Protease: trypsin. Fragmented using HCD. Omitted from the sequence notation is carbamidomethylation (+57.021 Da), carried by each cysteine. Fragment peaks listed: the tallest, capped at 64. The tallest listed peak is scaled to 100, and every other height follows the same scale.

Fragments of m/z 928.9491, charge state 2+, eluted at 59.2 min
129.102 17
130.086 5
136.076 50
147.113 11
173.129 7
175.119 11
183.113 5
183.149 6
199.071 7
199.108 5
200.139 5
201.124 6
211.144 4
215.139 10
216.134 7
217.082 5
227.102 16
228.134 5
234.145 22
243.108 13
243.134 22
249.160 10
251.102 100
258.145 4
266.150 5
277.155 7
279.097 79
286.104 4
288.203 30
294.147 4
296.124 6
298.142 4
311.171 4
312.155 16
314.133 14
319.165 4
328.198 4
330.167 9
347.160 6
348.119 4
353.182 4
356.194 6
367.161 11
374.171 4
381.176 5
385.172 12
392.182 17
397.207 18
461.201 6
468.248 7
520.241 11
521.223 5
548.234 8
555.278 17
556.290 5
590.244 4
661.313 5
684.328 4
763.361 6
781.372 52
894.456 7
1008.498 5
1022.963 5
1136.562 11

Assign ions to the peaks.
ion	m/z
y1 +K	147.11
y2 +S	234.15
y3 +Y	397.21
y4 +A	468.25
y5 +S	555.28
y7 +PE	781.37
y8 +L	894.46
y9 +N	1008.50
y11 +GA	1136.56
b2 +DY	279.10
b3 +L	392.18
b4 +E	521.22
y1-H2O	129.10
y1-NH3	130.09
y2-H2O	216.13
y7-H2O	763.36
b3-H2O	374.17
b5-H2O	590.24
a2	251.10
internal SL-CO	173.13
internal SL-H2O	183.11
internal LP-CO	183.15
internal ES-H2O	199.07
internal PE-CO	199.11
internal NL-CO	200.14
internal SL	201.12
internal LP	211.14
internal LE-CO	215.14
internal ES	217.08
internal PE	227.10
internal NL	228.13
internal GAN	243.11
internal LE	243.13
internal YL-CO	249.16
internal SLG	258.15
internal YL	277.16
internal PES-H2O	296.12
internal LES-H2O	312.16
internal PES	314.13
internal LES	330.17
internal LGAN	356.19
internal PESA	385.17
internal PESAY	548.23
Y immonium	136.08

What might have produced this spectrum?
DYLESLGANLPESAYSK
ID confidence: very strong, 99%